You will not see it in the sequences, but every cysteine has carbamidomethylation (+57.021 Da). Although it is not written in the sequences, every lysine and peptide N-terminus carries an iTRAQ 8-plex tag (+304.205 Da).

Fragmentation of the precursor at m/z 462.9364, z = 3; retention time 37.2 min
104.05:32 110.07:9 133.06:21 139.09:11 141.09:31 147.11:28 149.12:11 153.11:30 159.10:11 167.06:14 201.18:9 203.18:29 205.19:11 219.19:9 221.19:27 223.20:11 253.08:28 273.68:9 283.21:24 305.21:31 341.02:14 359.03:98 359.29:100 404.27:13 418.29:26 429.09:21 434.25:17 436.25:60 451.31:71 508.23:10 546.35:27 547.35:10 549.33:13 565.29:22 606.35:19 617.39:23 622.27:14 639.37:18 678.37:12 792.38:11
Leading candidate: LQAMGMK
Posterior probability: 98%
Monoisotopic mass: 1385.7984 Da
Explained intensity: 23%
Bond coverage: 5 of 6
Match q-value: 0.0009
Measured neutral mass: 1385.787 Da
Peptide ends: one end was not made by the enzyme
Identified fragments: y1 451.31; y3 639.37; b1 418.29; b2 546.35; b3 617.39; imm M 104.05; intact tag 305.21

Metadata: Source organism: Penaeus vannamei. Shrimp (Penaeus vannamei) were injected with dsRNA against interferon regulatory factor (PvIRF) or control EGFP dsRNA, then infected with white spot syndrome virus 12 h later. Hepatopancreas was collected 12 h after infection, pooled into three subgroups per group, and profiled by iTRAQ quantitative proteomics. Sample details: material: hepatopancreas; treatment: white spot syndrome virus infection; time: 12 h post infection. Protease used: trypsin. Spectra from Q Exactive HF.